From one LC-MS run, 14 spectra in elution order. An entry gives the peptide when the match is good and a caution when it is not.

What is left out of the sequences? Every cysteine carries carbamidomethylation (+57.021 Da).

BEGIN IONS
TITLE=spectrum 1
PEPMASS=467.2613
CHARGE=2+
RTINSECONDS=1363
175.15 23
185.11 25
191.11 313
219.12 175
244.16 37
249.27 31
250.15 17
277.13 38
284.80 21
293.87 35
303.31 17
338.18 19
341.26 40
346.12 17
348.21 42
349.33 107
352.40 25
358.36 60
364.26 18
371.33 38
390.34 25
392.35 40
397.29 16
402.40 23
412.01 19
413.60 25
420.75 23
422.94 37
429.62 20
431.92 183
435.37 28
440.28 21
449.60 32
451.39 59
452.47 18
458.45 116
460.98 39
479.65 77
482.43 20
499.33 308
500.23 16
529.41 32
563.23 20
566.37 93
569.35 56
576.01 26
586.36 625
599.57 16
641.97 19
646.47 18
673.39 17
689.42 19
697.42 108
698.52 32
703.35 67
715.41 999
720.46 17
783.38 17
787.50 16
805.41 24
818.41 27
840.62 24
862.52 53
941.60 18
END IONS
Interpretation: AFESPVRK (98%)
Formula: C42H68N12O12
Explained peaks: 191.11 (a2); 219.12 (b2); 348.21 (b3); 349.33 (y6-H2O^2); 358.36 (y6^2); 402.40 (y3); 431.92 (y7^2); 458.45 (precursor-H2O^2); 499.33 (y4); 500.23 (y4 isotope); 569.35 (y5-NH3); 586.36 (y5); 697.42 (y6-H2O); 698.52 (y6-H2O isotope); 715.41 (y6); 862.52 (y7)

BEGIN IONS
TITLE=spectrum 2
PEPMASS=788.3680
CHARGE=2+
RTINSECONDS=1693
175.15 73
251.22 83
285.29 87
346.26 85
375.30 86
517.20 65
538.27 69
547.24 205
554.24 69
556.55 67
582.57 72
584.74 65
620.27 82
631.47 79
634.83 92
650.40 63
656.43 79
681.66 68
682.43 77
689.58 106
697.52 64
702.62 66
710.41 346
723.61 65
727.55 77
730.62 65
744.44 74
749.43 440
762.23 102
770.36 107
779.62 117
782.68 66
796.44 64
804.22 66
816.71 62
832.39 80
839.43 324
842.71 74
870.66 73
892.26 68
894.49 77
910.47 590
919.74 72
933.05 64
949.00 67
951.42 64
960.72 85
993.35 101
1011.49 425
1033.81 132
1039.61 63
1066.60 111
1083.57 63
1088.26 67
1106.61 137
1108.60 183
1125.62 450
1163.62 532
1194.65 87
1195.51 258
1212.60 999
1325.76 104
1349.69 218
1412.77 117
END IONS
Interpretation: YSISNTAEYGDVTR (99%)
Formula: C67H102N18O26
Explained peaks: 175.15 (y1); 251.22 (b2); 346.26 (b3-H2O); 375.30 (y3); 547.24 (y5 or b5-H2O); 710.41 (y6); 779.62 (precursor-H2O^2); 839.43 (y7); 910.47 (y8); 1011.49 (y9); 1108.60 (y10-NH3); 1125.62 (y10); 1194.65 (y11-H2O); 1195.51 (y11-NH3); 1212.60 (y11); 1325.76 (y12); 1412.77 (y13)

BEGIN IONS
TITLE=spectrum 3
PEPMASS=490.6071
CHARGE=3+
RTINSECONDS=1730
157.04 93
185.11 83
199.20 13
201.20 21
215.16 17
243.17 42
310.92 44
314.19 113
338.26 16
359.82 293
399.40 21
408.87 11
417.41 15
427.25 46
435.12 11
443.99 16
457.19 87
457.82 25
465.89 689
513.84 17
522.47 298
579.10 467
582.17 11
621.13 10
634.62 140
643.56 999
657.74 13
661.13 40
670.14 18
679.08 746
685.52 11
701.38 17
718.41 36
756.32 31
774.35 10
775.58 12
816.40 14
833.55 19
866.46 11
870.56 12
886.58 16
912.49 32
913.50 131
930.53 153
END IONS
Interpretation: LAELIPDATTNRR (99%)
Formula: C62H108N20O21
Explained peaks: 157.04 (y1-H2O or a2); 185.11 (b2); 314.19 (b3); 359.82 (y6^2); 457.19 (y8-NH3^2 or y8-H2O^2); 465.89 (y8^2); 522.47 (y9^2); 579.10 (y10^2); 634.62 (y11-H2O^2); 643.56 (y11^2); 679.08 (y12^2); 718.41 (y6); 912.49 (y8-H2O); 913.50 (y8-NH3); 930.53 (y8)

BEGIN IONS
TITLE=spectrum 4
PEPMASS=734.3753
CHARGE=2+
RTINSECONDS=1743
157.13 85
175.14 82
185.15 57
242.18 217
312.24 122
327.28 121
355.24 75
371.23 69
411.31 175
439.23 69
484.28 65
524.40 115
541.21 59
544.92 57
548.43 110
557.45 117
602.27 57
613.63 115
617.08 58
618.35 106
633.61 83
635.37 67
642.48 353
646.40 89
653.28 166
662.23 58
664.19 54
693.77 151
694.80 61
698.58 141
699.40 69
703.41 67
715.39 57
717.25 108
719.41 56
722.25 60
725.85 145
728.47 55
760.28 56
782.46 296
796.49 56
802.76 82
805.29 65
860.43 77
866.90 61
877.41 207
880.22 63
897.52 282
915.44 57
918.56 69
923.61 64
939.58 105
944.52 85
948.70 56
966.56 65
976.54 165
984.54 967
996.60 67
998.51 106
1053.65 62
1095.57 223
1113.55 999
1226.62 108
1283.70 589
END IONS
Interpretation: ALGLESDEEIVHR (99%)
Formula: C62H102N18O23
Explained peaks: 157.13 (y1-H2O or a2); 175.14 (y1); 185.15 (b2); 242.18 (b3); 312.24 (y2); 327.28 (a4); 355.24 (b4); 411.31 (y3); 484.28 (b5); 524.40 (y4); 548.43 (y9-H2O^2); 557.45 (y9^2); 633.61 (y11-H2O^2); 635.37 (y5-H2O); 642.48 (y11^2); 653.28 (y5); 782.46 (y6); 897.52 (y7); 944.52 (b9); 966.56 (y8-H2O); 984.54 (y8); 1095.57 (y9-H2O); 1113.55 (y9); 1226.62 (y10); 1283.70 (y11)

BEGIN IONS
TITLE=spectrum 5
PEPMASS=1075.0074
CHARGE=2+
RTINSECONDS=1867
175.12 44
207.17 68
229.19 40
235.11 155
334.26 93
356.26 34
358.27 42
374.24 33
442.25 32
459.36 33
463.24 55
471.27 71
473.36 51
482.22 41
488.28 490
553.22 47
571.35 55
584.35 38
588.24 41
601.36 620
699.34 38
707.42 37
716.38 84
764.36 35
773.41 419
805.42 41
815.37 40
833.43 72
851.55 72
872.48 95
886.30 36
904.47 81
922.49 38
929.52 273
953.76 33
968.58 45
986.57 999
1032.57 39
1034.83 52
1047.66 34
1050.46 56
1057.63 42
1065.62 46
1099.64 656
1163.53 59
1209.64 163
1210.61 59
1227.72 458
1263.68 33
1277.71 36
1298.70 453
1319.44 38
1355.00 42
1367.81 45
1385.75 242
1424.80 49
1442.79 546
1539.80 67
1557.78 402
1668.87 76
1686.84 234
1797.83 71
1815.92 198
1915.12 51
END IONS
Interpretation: AYVEEDGSAQLGGVGDLPSER (99%)
Formula: C90H141N25O36
Explained peaks: 175.12 (y1); 207.17 (a2); 235.11 (b2); 334.26 (b3); 374.24 (y3-NH3); 463.24 (b4); 471.27 (y4-NH3); 488.28 (y4); 584.35 (y5-NH3); 601.36 (y5); 699.34 (y6-NH3); 707.42 (b6); 716.38 (y6); 764.36 (b7); 773.41 (y7); 833.43 (b8-H2O); 851.55 (b8); 872.48 (y8); 904.47 (b9-H2O); 922.49 (b9); 929.52 (y9); 968.58 (y10-H2O); 986.57 (y10); 1032.57 (b10-H2O); 1050.46 (b10); 1099.64 (y11); 1163.53 (b11); 1209.64 (y12-H2O); 1227.72 (y12); 1277.71 (b13); 1298.70 (y13); 1367.81 (y14-H2O); 1385.75 (y14); 1424.80 (y15-H2O); 1442.79 (y15); 1539.80 (y16-H2O); 1557.78 (y16); 1668.87 (y17-H2O); 1686.84 (y17); 1797.83 (y18-H2O); 1815.92 (y18)

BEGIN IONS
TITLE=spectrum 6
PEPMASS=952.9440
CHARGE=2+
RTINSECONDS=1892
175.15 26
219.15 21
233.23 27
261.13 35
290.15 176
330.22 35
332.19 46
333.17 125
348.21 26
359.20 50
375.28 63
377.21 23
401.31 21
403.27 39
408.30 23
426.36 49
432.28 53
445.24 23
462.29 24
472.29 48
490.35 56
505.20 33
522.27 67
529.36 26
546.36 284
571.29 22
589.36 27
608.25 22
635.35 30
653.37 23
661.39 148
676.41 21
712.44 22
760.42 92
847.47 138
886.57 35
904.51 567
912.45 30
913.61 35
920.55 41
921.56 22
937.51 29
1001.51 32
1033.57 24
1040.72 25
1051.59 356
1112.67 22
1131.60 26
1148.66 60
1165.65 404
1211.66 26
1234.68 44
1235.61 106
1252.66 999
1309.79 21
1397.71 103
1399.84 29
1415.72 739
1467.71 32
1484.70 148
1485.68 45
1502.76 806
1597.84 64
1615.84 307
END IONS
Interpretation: AAM[Oxidation]LSYSNFGSVDNVGTR (99%)
Formula: C80H125N23O29S
Explained peaks: 175.15 (y1); 290.15 (b3); 333.17 (y3); 375.28 (a4); 403.27 (b4); 432.28 (y4); 462.29 (a5); 472.29 (b5-H2O); 490.35 (b5); 529.36 (y5-NH3); 546.36 (y5); 635.35 (b6-H2O); 653.37 (b6); 661.39 (y6); 712.44 (a7); 760.42 (y7); 847.47 (y8); 886.57 (y9-H2O); 904.51 (y9); 1001.51 (b9); 1033.57 (y10-H2O); 1051.59 (y10); 1148.66 (y11-NH3); 1165.65 (y11); 1234.68 (y12-H2O); 1235.61 (y12-NH3); 1252.66 (y12); 1397.71 (y13-H2O); 1415.72 (y13); 1484.70 (y14-H2O); 1502.76 (y14); 1597.84 (y15-H2O); 1615.84 (y15)

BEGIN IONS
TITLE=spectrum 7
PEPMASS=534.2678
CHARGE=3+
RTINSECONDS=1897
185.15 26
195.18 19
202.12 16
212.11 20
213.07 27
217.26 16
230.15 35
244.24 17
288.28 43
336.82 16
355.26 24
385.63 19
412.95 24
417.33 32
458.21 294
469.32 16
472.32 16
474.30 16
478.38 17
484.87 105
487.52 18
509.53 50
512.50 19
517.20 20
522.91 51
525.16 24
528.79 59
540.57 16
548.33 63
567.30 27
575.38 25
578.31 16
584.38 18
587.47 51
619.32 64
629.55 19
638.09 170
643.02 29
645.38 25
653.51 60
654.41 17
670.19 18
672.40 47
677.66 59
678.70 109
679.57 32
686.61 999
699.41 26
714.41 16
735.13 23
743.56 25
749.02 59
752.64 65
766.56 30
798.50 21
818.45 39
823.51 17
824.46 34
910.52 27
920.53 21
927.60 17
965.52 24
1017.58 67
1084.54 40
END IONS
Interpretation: no reliable match

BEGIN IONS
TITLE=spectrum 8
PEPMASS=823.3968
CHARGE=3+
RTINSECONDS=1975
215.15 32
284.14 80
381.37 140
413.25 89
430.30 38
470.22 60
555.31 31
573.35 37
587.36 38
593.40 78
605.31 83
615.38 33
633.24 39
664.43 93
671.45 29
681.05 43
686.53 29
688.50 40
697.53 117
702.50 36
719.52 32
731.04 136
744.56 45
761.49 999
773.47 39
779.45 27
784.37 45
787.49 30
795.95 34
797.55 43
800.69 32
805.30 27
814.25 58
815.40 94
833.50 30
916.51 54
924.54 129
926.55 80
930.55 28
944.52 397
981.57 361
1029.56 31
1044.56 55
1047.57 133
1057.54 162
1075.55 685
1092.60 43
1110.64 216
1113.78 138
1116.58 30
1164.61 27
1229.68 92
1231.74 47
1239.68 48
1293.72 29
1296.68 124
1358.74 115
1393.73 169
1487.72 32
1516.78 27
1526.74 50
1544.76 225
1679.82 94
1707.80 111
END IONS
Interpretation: EISSRLEEMPGEEGYPAYLAAR (99%)
Formula: C107H166N28O37S
Explained peaks: 215.15 (a2); 381.37 (y7^2); 413.25 (y4-NH3); 430.30 (y4); 555.31 (b5-H2O); 573.35 (b5); 593.40 (y5); 615.38 (b11^2); 664.43 (y6); 686.53 (b6); 688.50 (y13-H2O^2); 697.53 (y13^2); 761.49 (y7); 787.49 (a7); 797.55 (b7-H2O); 815.40 (b7); 916.51 (a8); 924.54 (y8); 926.55 (b8-H2O); 944.52 (b8); 981.57 (y9); 1047.57 (a9); 1057.54 (b9-H2O); 1075.55 (b9); 1092.60 (y10-H2O); 1110.64 (y10); 1113.78 (y20^2); 1229.68 (b11); 1239.68 (y11); 1296.68 (y12); 1358.74 (b12); 1393.73 (y13); 1487.72 (b13); 1526.74 (b14-H2O); 1544.76 (b14); 1679.82 (a15); 1707.80 (b15)

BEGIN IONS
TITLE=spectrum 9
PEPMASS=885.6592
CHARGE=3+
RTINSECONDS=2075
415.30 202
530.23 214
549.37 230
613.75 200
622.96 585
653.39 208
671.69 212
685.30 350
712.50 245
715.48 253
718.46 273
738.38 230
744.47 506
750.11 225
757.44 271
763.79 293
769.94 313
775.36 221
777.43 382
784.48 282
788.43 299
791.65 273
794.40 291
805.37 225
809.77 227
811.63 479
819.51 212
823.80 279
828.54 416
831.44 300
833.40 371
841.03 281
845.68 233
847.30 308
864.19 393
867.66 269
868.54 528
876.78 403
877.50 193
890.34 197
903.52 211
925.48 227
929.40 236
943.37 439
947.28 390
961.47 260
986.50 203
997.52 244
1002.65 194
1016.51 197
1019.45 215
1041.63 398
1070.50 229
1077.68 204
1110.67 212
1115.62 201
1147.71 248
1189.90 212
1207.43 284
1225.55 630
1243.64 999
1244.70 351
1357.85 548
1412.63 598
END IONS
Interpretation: GGGSDDGGDEGGPGGAPGGMGGMGGMGGMGGAM (60%)
Explained peaks: 718.46 (b9); 784.48 (b20-H2O^2); 847.30 (b10); 943.37 (b12-H2O); 961.47 (b12); 1070.50 (y13); 1115.62 (b14); 1243.64 (b16); 1244.70 (b16 isotope); 1412.63 (y17)

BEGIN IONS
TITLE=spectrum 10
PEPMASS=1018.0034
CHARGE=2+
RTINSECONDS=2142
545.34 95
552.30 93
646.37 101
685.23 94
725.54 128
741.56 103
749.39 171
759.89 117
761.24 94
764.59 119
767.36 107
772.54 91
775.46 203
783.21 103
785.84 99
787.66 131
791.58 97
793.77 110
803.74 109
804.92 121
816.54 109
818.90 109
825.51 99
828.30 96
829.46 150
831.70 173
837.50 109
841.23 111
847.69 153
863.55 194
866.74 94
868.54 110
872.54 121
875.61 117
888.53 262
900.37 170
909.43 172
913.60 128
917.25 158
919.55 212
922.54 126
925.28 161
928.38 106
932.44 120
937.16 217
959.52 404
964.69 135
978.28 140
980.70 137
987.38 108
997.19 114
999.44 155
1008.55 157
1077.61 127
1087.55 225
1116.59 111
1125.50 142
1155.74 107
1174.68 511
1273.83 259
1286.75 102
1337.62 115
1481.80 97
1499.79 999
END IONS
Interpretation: FTADTPEVSQAIETELQR (99%)
Formula: C87H139N23O33
Explained peaks: 545.34 (y4); 646.37 (y5); 775.46 (y6); 888.53 (y7); 959.52 (y8); 1087.55 (y9); 1174.68 (y10); 1273.83 (y11); 1481.80 (y13-H2O); 1499.79 (y13)

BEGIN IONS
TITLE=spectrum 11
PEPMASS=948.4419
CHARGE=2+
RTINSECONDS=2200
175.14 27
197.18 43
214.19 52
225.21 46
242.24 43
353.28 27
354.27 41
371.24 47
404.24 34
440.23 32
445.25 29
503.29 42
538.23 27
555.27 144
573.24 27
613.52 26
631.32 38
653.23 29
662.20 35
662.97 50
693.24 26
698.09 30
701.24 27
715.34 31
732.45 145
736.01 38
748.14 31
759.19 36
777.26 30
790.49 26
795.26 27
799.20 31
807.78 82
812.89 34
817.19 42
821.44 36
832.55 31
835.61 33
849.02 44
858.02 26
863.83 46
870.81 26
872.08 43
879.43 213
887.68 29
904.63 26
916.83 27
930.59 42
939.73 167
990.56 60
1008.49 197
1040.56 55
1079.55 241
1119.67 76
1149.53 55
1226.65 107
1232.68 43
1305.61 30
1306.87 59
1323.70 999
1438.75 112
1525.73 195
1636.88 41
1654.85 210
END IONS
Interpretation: QLESDPFAEFTQVNDR (99%)
Formula: C82H122N22O30
Explained peaks: 175.14 (y1); 214.19 (a2); 225.21 (b2-NH3); 242.24 (b2); 353.28 (b3-H2O); 354.27 (b3-NH3); 371.24 (b3); 404.24 (y3); 440.23 (b4-H2O); 503.29 (y4); 555.27 (b5-H2O); 573.24 (b5); 631.32 (y5); 653.23 (b6-NH3); 715.34 (y6-NH3); 732.45 (y6); 879.43 (y7); 939.73 (precursor-H2O^2); 990.56 (y8-H2O); 1008.49 (y8); 1079.55 (y9); 1226.65 (y10); 1305.61 (y11-H2O); 1323.70 (y11); 1438.75 (y12); 1525.73 (y13); 1636.88 (y14-H2O); 1654.85 (y14)

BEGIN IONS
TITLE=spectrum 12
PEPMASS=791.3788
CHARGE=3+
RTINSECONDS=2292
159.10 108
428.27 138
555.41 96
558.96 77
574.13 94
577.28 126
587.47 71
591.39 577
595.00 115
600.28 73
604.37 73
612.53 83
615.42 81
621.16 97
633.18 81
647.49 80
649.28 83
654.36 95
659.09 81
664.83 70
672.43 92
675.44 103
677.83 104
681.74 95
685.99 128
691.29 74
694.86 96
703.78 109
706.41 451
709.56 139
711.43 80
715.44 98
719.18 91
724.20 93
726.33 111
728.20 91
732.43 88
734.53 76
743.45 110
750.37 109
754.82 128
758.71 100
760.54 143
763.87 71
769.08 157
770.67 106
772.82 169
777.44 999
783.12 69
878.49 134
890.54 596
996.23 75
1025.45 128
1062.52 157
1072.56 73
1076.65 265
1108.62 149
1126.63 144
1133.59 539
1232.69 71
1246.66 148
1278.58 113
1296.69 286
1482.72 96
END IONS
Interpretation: TEKGEM[Oxidation]DAFTLGWIADYPGVR (99%)
Formula: C106H158N26O34S
Explained peaks: 159.10 (imm(W)); 428.27 (y4); 591.39 (y5); 706.41 (y6); 777.44 (y7); 878.49 (b8); 890.54 (y8); 1025.45 (b9); 1062.52 (y19-H2O^2); 1076.65 (y9); 1126.63 (b10); 1133.59 (y10); 1246.66 (y11); 1278.58 (b12-H2O); 1296.69 (b12); 1482.72 (b13)

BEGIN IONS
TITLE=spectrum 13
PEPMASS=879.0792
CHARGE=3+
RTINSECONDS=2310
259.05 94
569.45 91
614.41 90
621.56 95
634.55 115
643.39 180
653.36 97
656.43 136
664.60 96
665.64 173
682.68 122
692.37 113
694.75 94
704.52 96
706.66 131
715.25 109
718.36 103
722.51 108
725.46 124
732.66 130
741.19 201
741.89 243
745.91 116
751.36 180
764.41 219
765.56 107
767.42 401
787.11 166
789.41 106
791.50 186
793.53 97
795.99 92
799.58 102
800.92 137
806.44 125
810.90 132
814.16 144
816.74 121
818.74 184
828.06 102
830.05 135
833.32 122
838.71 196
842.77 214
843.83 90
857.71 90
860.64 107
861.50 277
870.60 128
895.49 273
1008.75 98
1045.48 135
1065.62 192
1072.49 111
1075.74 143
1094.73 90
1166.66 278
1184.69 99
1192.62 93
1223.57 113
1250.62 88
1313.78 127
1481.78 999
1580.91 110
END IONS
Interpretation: SVDSTDGVYMVPAFTGLGAPHWDGR (90%)
Formula: C117H171N31O37S
Explained peaks: 767.42 (y6); 895.49 (y8); 1065.62 (y10); 1166.66 (y11); 1313.78 (y12); 1481.78 (y14); 1580.91 (y15)

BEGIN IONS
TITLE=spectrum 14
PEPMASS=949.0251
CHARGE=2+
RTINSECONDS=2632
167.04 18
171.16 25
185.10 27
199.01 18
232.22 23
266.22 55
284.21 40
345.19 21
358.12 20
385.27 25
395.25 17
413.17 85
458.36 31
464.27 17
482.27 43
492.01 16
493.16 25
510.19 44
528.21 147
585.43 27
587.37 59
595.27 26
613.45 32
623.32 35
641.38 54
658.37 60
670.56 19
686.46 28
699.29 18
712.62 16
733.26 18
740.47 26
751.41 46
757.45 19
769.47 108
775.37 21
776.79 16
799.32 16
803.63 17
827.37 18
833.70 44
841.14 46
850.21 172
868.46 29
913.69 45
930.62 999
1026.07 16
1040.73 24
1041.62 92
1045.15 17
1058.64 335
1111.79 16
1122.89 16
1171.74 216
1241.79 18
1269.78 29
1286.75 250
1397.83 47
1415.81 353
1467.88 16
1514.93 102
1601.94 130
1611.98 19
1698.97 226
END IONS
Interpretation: VVPSVEDLQPFVELIGR (99%)
Formula: C87H141N21O26
Explained peaks: 171.16 (a2); 232.22 (y2); 345.19 (y3); 458.36 (y4); 482.27 (b5); 587.37 (y5); 686.46 (y6); 841.14 (y15-H2O^2); 850.21 (y15^2); 913.69 (y8-NH3); 930.62 (y8); 1040.73 (y9-H2O); 1041.62 (y9-NH3); 1058.64 (y9); 1171.74 (y10); 1269.78 (y11-NH3); 1286.75 (y11); 1397.83 (y12-H2O); 1415.81 (y12); 1514.93 (y13); 1601.94 (y14); 1698.97 (y15)

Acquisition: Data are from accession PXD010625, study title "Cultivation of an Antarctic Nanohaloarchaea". Sample details: run type: fraction series; organism: Candidatus Nanohaloarchaeum antarcticus with Halorubrum lacusprofundi (enrichment co-culture); material: cells (whole cell protein extract); extract: SDS-PAGE gel slice, in-gel trypsin digest; fraction: gel slice 95-175 kDa. Digestion protease: trypsin. Tandem mass spectra were obtained on Orbitrap Fusion Lumos. Fragment tolerance: 0.5 m/z.